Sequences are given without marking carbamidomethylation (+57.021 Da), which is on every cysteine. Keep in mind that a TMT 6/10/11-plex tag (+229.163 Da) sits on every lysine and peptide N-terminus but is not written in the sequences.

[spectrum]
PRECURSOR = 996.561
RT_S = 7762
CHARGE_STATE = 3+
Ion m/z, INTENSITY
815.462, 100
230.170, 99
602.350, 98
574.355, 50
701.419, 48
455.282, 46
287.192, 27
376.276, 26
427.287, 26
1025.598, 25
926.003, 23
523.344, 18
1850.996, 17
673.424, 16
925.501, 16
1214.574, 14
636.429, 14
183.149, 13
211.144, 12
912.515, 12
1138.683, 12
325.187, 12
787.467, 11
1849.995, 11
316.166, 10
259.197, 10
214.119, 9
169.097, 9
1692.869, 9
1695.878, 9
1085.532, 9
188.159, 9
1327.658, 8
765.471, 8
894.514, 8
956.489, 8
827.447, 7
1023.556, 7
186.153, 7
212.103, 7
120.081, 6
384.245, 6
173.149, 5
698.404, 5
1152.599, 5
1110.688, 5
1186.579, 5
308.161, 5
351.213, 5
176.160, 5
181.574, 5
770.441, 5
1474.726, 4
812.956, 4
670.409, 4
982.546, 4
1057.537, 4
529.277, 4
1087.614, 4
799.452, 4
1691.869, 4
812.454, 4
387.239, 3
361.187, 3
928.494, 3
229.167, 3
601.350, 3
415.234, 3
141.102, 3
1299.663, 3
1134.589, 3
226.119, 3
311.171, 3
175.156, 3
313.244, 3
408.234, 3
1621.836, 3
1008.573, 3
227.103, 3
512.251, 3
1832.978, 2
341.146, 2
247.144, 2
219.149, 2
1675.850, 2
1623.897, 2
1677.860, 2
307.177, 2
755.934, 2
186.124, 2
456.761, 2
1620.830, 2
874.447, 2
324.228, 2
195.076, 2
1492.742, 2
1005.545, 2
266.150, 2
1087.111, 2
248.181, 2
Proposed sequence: GPAFVNPLIPENKEEEELFK
How sure: very strong, 99%
Other contenders: none found
Formula: C130[13C]12H222N27[15N]3O39; Calculated monoisotopic mass: 2986.6624 Da; Bonds covered: 17 of 19; Stretches of unproven order: P10-E11, N12-K13
Peak identities: 120.081 -> imm(F); 141.102 -> internal-PA-CO; 169.097 -> internal-PA; 183.149 -> internal-PL-CO; 186.124 -> internal-VN-CO; 211.144 -> internal-PL; 212.103 -> internal-NP; 214.119 -> internal-VN; 219.149 -> internal-FV-CO; 227.103 -> internal-PE; 230.170 -> cleaved tag; 247.144 -> internal-FV; 259.197 -> a1; 287.192 -> b1; 311.171 -> internal-VNP; 316.166 -> internal-PAF; 324.228 -> internal-PLI; 325.187 -> internal-NPL; 341.146 -> internal-PEN; 361.187 -> internal-FVN; 376.276 -> y1; 384.245 -> b2; 415.234 -> internal-PAFV; 427.287 -> a3; 455.282 -> b3; 523.344 -> y2; 529.277 -> internal-PAFVN; 574.355 -> a4; 601.350 -> internal-ENK; 602.350 -> b4; 636.429 -> y3; 673.424 -> a5; 698.404 -> internal-PENK; 701.419 -> b5; 765.471 -> y4; 787.467 -> a6; 812.454 -> y9^2; 812.956 -> y9^2 M+1; 815.462 -> b6; 827.447 -> internal-PENKE; 894.514 -> y5; 912.515 -> b7; 925.501 -> y11^2; 926.003 -> y11^2 M+1; 956.489 -> internal-PENKEE; 1005.545 -> y6-H2O; 1008.573 -> b8-NH3; 1023.556 -> y6; 1025.598 -> b8; 1087.111 -> y14^2; 1087.614 -> y14^2 M+1; 1110.688 -> a9; 1134.589 -> y7-H2O; 1138.683 -> b9; 1152.599 -> y7; 1623.897 -> y9; 1832.978 -> y11-NH3; 1849.995 -> y11; 1850.996 -> y11 M+1

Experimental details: The sample material stems from Mus musculus. Enzyme: trypsin. Data were collected with HCD fragmentation on Orbitrap Eclipse.